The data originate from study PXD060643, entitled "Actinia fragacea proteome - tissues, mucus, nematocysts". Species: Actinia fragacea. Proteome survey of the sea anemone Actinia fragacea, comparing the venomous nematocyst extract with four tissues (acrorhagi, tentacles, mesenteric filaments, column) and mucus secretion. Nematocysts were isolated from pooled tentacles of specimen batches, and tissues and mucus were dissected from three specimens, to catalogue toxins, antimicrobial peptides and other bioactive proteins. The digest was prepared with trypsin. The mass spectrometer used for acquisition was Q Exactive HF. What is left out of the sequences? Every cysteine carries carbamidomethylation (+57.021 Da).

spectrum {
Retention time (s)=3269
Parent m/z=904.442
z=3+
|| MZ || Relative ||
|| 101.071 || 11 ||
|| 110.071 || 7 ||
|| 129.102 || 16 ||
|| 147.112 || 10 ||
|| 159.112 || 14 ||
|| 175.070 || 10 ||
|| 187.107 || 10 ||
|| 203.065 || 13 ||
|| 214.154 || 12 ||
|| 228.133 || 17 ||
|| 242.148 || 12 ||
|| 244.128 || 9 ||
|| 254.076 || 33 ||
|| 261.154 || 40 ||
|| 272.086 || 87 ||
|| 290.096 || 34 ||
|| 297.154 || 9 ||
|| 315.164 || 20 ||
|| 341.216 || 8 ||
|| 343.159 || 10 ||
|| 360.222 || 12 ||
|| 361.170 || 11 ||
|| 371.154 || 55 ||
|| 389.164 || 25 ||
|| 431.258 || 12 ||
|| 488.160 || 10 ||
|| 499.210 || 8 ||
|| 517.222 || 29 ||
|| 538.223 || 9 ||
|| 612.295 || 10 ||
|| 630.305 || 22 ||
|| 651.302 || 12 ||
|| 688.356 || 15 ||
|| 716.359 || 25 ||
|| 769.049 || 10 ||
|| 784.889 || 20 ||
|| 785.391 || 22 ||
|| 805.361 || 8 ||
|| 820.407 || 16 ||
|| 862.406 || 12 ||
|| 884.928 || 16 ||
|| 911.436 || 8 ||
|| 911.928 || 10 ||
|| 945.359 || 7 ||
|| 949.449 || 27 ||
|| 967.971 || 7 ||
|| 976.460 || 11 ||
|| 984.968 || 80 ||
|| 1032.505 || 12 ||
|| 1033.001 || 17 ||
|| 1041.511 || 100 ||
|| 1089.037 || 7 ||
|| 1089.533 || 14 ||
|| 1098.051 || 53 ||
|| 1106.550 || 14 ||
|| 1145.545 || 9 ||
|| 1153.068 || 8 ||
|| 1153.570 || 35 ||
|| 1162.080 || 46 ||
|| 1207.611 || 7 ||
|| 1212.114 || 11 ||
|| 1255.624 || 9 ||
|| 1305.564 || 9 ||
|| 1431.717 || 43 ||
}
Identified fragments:
- imm. Q, 101.071
- imm. H, 110.071
- y1-H2O, 129.102
- y1, 147.112
- internal SV-CO, 159.112
- a2, 175.070
- internal SV, 187.107
- b2, 203.065
- internal QI-CO, 214.154
- internal VQ, 228.133
- internal QI, 242.148
- y2-NH3, 244.128
- y2, 261.154
- b3-H2O, 272.086
- b3, 290.096
- internal SVQ-H2O, 297.154
- internal SVQ, 315.164
- internal VQI, 341.216
- y3, 360.222
- a4, 361.170
- b4-H2O, 371.154
- b4, 389.164
- y4, 431.258
- b5-H2O, 499.210
- b5, 517.222
- b6-H2O, 612.295
- b6, 630.305
- y6, 688.356
- y12++, 716.359
- y13++, 784.889
- y13++ isotope, 785.391
- y14++, 820.407
- y15++, 884.928
- y16++, 949.449
- y17-NH3++, 976.460
- y17++, 984.968
- y18-H2O++, 1032.505
- y18-NH3++, 1033.001
- y18++, 1041.511
- y19-H2O++, 1089.037
- y9-NH3, 1089.533
- y19++, 1098.051
- y9, 1106.550
- y20-H2O++, 1153.068
- y20-NH3++, 1153.570
- y20++, 1162.080
- y12, 1431.717
Possible identities: {"DSSVQILAEEAHPLDRFDEQAVNK": "90%"}
Calculated monoisotopic mass: 2710.3198 Da; Matched intensity: 86%; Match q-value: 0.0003; From protein: ATP synthase F(1) complex subunit delta, mitochondrial (LOC116294842, A0A6P8HT25); Location: 105-128; Order taken from the database: D1-S2, P13-D15, R16-D18, E19-Q20